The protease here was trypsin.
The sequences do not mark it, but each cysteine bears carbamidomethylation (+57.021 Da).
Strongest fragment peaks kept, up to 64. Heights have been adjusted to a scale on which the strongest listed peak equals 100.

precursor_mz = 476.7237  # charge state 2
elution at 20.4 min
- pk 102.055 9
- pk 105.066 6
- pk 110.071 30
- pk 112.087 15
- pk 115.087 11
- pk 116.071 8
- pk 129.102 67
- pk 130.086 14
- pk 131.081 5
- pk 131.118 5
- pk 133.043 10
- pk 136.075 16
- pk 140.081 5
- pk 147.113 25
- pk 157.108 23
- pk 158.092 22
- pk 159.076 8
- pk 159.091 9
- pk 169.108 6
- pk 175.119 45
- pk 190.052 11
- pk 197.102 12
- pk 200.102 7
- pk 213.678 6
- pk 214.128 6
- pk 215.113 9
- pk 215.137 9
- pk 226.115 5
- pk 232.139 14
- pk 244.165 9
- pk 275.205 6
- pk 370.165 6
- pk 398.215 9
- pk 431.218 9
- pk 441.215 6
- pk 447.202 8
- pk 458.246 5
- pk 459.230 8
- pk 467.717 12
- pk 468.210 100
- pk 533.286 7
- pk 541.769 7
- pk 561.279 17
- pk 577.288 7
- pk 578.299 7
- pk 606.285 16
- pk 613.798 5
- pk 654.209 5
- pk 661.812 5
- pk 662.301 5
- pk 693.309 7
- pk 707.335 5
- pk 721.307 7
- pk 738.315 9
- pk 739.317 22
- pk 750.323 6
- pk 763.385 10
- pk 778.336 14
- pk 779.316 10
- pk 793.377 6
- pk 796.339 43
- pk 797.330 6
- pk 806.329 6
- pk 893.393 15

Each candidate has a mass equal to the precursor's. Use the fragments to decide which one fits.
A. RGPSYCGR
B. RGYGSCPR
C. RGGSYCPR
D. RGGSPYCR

A, sequence RGPSYCGR. Matching the b and y ions to the spectrum gives 10 for A, 6 for B, 6 for C and 6 for D.

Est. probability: 0.99
Assigned peaks: 112.087 imm R-17; 133.043 imm C(cam); 136.075 imm Y; 157.108 y1-18; 158.092 y1-17; 175.119 y1; 197.102 b2-17; 214.128 b2; 215.113 y2-17; 232.139 y2; 370.165 y6^2; 398.215 b4; 467.717 prec-18^2; 468.210 prec-17^2; 533.286 a5; 561.279 b5; 693.309 a6; 721.307 b6; 739.317 y6; 778.336 b7; 779.316 y7-17; 796.339 y7